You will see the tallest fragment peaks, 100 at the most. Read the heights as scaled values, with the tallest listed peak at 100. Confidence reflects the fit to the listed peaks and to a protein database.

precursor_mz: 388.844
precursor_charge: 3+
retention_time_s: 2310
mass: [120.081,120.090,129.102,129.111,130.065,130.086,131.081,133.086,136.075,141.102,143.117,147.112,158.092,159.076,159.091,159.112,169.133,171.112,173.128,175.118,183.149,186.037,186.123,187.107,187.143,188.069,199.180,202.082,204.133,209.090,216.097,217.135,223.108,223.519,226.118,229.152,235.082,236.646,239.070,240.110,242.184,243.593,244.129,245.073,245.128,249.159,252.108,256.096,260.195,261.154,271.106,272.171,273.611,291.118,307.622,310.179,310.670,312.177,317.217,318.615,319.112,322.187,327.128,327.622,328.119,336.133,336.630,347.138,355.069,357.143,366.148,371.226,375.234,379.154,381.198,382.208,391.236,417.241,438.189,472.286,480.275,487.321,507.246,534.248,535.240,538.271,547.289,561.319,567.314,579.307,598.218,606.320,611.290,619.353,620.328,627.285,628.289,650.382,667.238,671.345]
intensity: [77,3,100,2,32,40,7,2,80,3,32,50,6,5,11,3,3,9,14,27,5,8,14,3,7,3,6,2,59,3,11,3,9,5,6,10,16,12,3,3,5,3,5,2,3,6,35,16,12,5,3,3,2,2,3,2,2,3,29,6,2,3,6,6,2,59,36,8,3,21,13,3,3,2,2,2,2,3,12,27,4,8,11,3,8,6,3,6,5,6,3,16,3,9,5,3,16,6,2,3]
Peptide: NHWC(cam)SYLGK [0.99]
Modified residues: carbamidomethylation on C4
Molecular formula: C52H73N15O14S
Theoretical neutral mass: 1163.5182 Da
Explained intensity: 39%
Bonds covered: 7 of 8
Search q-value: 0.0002
From protein: Ubiquitin carboxyl-terminal hydrolase 28 (Usp28, Q5I043)
Species: Mus musculus
Residues the ladder does not order: N1-H2
Assignments:
- y1-18, 129.10
- y1-17, 130.09
- imm. Y, 136.08
- y1, 147.11
- imm. W, 159.09
- y3^2+, 159.11
- y2-18, 186.12
- y2-17, 187.11
- y2, 204.13
- b2-17, 235.08
- b2, 252.11
- y3, 317.22
- b3, 438.19
- y4, 480.28
- y5, 567.31
- b4, 598.22
- b5-18, 667.24

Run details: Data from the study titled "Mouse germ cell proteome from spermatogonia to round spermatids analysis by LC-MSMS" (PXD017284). The biological source of the sample is Mus musculus. Experimental condition: material: male germ cells; fraction: fraction 4. Digestion protease: trypsin. Fragment spectra were generated by HCD and measured on Q Exactive HF.